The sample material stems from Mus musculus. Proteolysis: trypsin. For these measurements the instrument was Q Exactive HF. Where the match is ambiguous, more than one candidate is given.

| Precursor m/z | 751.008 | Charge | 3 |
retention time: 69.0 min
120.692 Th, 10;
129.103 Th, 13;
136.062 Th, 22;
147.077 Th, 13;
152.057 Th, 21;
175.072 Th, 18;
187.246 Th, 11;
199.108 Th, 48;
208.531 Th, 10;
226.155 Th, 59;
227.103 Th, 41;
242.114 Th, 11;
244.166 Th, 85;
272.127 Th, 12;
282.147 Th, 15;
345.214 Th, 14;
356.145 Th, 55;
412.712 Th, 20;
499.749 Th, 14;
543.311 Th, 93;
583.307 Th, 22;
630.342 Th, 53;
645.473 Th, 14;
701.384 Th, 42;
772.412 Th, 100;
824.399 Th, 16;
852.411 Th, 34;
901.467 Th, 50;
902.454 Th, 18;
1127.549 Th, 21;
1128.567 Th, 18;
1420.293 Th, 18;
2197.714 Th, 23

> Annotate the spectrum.
244.17 (y2), 345.21 (y3), 543.31 (y5), 630.34 (y6), 701.38 (y7), 772.41 (y8), 901.47 (y9), 1127.55 (y11), 175.07 (b2), 272.13 (b3), 129.10 (y1-H2O), 226.16 (y2-H2O), 147.08 (a2), 199.11 (int. PT), 227.10 (int. EP), 356.15 (int. EPE), 583.31 (int. PKEEV)

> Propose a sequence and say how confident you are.
1. SSPKEEVAS(ph)EPEEAASPTTPK (confidence 85%)
2. SS(ph)PKEEVASEPEEAASPTTPK (confidence 10%)
Same sequence; the site is what is uncertain.

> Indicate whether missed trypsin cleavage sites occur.
Missed after K4; count 1.

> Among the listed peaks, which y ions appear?
y2, y3, y5, y6, y7, y8, y9 and y11.

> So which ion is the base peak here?
The identity of the m/z 772.412 peak is y8: the last 8 residues (AASPTTPK), charge 1+.